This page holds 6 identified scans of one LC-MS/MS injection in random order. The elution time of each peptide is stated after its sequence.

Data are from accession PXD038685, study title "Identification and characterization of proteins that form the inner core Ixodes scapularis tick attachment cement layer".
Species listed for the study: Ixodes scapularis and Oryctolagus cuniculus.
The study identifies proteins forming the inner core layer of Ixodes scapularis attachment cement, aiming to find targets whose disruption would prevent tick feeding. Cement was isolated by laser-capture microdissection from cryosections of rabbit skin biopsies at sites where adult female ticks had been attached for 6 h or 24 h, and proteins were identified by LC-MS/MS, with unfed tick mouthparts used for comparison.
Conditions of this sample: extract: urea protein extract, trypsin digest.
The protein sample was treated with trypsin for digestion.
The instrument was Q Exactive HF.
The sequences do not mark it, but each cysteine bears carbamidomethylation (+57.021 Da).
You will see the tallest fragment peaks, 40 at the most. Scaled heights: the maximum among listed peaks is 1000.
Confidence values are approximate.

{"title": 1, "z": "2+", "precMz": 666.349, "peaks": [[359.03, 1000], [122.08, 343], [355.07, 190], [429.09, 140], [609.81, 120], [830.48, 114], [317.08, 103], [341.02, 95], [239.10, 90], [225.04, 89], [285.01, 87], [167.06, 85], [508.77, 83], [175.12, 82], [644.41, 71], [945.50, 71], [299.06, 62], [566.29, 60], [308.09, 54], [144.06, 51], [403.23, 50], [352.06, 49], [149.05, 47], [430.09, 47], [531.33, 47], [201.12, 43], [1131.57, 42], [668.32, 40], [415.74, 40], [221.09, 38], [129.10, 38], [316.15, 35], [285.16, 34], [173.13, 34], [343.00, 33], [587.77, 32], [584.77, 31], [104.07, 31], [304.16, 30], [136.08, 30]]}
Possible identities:
1. ISDADGELKVER (very strong, 99%)
What each peak is:
175.12,y1
304.16,y2
403.23,y3
531.33,y4
644.41,y5
830.48,y7
415.74,y7++
945.50,y8
508.77,y9++
1131.57,y10
566.29,y10++
609.81,y11++
201.12,b2
316.15,b3
173.13,a2
Recorded at 51.5 min

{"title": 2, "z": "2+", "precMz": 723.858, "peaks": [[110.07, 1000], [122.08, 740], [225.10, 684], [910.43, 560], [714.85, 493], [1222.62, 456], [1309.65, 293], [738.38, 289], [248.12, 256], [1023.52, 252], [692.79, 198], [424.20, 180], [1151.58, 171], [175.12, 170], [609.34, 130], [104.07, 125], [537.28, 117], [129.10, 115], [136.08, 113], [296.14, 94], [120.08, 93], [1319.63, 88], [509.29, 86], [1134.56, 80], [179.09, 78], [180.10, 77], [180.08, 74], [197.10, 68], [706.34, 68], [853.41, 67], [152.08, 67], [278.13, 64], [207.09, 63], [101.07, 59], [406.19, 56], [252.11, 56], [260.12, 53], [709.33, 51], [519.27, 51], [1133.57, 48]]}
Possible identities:
1. HSAQIGDESFSIR (very strong, 99%)
What each peak is:
175.12,y1
609.34,y5
738.38,y6
853.41,y7
910.43,y8
1023.52,y9
1151.58,y10
1222.62,y11
1309.65,y12
225.10,b2
296.14,b3
424.20,b4
537.28,b5
709.33,b7
1133.57,y10-H2O
207.09,b2-H2O
278.13,b3-H2O
406.19,b4-H2O
519.27,b5-H2O
197.10,a2
509.29,a5
714.85,parent-H2O++
101.07,imm. Q
110.07,imm. H
120.08,imm. F
Recorded at 69.3 min

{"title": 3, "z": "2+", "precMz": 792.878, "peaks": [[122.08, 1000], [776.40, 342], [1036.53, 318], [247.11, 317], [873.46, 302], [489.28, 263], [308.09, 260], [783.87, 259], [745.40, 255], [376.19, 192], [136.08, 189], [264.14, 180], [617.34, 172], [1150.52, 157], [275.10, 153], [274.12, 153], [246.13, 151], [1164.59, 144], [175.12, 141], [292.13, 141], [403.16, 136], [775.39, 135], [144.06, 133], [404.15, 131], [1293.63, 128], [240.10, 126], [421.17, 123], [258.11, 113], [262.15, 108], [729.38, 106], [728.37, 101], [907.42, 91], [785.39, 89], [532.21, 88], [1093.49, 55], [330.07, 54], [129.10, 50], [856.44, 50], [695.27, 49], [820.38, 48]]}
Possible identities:
1. QYEQYQQQLNSR (very strong, 99%)
What each peak is:
175.12,y1
262.15,y2
376.19,y3
489.28,y4
617.34,y5
745.40,y6
873.46,y7
1036.53,y8
1164.59,y9
1293.63,y10
292.13,b2
421.17,b3
728.37,y6-NH3
856.44,y7-NH3
274.12,b2-H2O
275.10,b2-NH3
403.16,b3-H2O
404.15,b3-NH3
532.21,b4-NH3
695.27,b5-NH3
264.14,a2
783.87,parent-H2O++
240.10,internal-EQ-H2O
258.11,internal-EQ
136.08,imm. Y
Recorded at 52.4 min

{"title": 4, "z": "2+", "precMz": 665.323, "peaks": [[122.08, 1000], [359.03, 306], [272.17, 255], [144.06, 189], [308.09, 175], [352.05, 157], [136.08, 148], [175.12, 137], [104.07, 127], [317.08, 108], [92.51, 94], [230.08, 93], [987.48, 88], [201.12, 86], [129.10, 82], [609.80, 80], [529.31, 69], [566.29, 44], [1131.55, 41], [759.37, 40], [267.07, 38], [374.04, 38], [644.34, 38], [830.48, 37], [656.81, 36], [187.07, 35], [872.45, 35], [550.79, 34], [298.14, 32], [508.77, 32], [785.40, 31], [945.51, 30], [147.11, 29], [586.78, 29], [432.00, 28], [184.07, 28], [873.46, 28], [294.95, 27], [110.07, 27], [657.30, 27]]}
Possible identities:
1. NDLDLDDKEPR (very strong, 99%)
What each peak is:
175.12,y1
272.17,y2
529.31,y4
644.34,y5
759.37,y6
872.45,y7
987.48,y8
550.79,y9++
230.08,b2
656.81,parent-NH3++
Recorded at 51.8 min

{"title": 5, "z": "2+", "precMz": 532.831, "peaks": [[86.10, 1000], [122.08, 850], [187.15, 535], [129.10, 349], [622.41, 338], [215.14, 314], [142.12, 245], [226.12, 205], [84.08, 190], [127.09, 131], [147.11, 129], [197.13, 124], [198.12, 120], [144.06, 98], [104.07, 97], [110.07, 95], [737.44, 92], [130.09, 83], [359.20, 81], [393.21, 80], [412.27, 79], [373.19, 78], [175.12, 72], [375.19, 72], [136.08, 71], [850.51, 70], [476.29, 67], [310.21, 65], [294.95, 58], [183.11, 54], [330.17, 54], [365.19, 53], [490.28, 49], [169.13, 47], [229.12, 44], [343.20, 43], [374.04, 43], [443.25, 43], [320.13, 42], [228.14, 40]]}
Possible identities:
1. ITLDPIHKK (very strong, 99%)
What each peak is:
147.11,y1
412.27,y3
622.41,y5
737.44,y6
850.51,y7
476.29,y8++
215.14,b2
443.25,b4
129.10,y1-H2O
130.09,y1-NH3
197.13,b2-H2O
310.21,b3-H2O
187.15,a2
229.12,internal-LD
330.17,internal-TLD
84.08,imm. K-NH3
86.10,imm. L/I
110.07,imm. H
Recorded at 54.1 min

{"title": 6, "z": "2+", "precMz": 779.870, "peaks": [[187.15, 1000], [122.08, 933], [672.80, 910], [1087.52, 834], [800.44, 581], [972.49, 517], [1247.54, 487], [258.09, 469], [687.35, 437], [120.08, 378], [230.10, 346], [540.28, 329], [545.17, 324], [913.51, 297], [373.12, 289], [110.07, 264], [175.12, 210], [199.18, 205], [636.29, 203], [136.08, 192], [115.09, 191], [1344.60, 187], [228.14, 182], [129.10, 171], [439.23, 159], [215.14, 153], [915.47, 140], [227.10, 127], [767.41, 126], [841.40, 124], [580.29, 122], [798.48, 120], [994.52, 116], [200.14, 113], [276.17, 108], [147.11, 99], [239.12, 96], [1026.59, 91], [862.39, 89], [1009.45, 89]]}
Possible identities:
1. TIPCDGDLFTYTR (very strong, 99%)
What each peak is:
175.12,y1
276.17,y2
439.23,y3
540.28,y4
687.35,y5
800.44,y6
915.47,y7
972.49,y8
1087.52,y9
1247.54,y10
1344.60,y11
672.80,y11++
215.14,b2
187.15,a2
230.10,internal-PC-CO
258.09,internal-PC
373.12,internal-PCD
545.17,internal-PCDGD
120.08,imm. F
136.08,imm. Y
Recorded at 87.4 min